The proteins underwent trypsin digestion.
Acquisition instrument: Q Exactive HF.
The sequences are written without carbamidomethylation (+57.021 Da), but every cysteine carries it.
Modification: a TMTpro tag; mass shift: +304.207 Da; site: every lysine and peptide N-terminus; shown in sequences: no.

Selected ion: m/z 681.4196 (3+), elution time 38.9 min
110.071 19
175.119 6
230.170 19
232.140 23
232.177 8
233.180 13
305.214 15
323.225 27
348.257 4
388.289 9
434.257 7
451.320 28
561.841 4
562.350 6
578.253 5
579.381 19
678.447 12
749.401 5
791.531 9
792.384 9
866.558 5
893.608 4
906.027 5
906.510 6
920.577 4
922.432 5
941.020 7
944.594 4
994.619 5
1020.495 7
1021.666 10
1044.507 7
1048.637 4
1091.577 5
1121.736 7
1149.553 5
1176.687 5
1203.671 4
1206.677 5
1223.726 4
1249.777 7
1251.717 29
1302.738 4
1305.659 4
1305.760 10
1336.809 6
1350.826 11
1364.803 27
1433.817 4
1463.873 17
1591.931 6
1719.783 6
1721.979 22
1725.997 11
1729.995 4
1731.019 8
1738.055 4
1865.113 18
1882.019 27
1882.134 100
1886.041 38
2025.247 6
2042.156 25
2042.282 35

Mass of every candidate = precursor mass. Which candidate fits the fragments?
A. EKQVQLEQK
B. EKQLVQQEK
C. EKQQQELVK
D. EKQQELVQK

Best fit: D
For the b and y ions, the match counts are 9 for A, 7 for B, 9 for C and 15 for D.

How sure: 0.99
Interpreted peaks: intact tag at 305.214, b1+ at 434.257, y1+ at 451.320, b4++ at 561.841, y2-NH3+ at 562.350, y2+ at 579.381, y3+ at 678.447, y4+ at 791.531, b2+ at 866.558, y5+ at 920.577, b3+ at 994.619, y6+ at 1048.637, y7+ at 1176.687, a5+ at 1223.726, b5+ at 1251.717, a6+ at 1336.809, b6+ at 1364.803, b7+ at 1463.873, b8+ at 1591.931